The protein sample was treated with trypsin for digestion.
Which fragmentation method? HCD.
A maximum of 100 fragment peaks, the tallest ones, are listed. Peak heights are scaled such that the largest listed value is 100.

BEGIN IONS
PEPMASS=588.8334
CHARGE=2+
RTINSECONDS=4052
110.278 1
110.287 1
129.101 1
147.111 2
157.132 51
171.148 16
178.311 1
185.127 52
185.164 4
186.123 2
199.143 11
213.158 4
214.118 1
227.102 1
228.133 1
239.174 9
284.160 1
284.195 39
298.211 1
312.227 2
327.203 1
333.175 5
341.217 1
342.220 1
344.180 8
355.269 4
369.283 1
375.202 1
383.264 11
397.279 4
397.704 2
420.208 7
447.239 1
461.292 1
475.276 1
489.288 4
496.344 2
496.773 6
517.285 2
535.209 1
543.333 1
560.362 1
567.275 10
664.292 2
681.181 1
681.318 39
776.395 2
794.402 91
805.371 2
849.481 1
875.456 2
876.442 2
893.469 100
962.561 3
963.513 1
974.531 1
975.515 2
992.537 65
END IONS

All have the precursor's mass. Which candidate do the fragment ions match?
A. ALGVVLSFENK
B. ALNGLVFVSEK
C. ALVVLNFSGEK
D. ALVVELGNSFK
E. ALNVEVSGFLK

C, that is, ALVVLNFSGEK. Counting the matched b and y ions gives 5 for A, 4 for B, 15 for C, 10 for D and 4 for E.

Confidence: 0.99
Fragment ions: [(129.101, "y1-18"), (147.111, "y1"), (157.132, "a2"), (171.148, "int VV-28"), (185.127, "b2"), (185.164, "int LV-28"), (199.143, "int VV"), (213.158, "int LV"), (228.133, "int LN"), (284.195, "b3"), (312.227, "int LVV"), (327.203, "int VLN"), (333.175, "y3"), (355.269, "a4"), (375.202, "int LNF"), (383.264, "b4"), (397.704, "y7(2+)"), (420.208, "y4"), (447.239, "y8(2+)"), (496.344, "b5"), (496.773, "y9(2+)"), (567.275, "y5"), (664.292, "y6-17"), (681.318, "y6"), (776.395, "y7-18"), (794.402, "y7"), (875.456, "y8-18"), (876.442, "y8-17"), (893.469, "y8"), (974.531, "y9-18"), (975.515, "y9-17"), (992.537, "y9")]